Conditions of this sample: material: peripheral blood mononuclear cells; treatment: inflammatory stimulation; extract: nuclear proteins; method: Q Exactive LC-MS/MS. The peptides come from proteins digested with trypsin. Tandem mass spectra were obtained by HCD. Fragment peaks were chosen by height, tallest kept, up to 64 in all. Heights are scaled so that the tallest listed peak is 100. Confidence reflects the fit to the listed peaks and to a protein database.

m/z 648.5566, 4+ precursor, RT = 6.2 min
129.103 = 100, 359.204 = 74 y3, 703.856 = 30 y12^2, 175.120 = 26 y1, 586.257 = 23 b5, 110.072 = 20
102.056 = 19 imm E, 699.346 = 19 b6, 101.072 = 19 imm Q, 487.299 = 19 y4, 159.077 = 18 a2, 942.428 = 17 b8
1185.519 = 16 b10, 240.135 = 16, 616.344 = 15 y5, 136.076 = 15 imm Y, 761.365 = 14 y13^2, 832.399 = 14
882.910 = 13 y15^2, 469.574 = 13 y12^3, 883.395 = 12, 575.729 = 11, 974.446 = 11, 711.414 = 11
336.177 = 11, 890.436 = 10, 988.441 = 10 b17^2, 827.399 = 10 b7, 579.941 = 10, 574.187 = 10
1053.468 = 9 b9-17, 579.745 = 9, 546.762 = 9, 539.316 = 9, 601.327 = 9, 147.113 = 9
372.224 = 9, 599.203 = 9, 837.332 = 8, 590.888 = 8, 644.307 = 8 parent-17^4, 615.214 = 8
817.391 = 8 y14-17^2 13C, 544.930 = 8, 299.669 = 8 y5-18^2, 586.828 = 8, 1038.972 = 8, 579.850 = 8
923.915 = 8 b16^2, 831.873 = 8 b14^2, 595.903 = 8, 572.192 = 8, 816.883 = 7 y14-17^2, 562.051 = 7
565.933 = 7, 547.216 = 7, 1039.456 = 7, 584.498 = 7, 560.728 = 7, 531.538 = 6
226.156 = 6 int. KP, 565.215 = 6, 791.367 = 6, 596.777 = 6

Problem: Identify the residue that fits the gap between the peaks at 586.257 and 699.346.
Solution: The gap equals 113.089 and corresponds to leucine or isoleucine (L/I), which has a residue mass of 113.084.

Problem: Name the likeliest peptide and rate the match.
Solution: DAQRDLQDQDYRTGPSEEKPSR [very high]

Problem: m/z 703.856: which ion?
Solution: Ion: y12^2. m/z: 703.856. Corresponds to the last 12 residues (YRTGPSEEKPSR), charge 2+.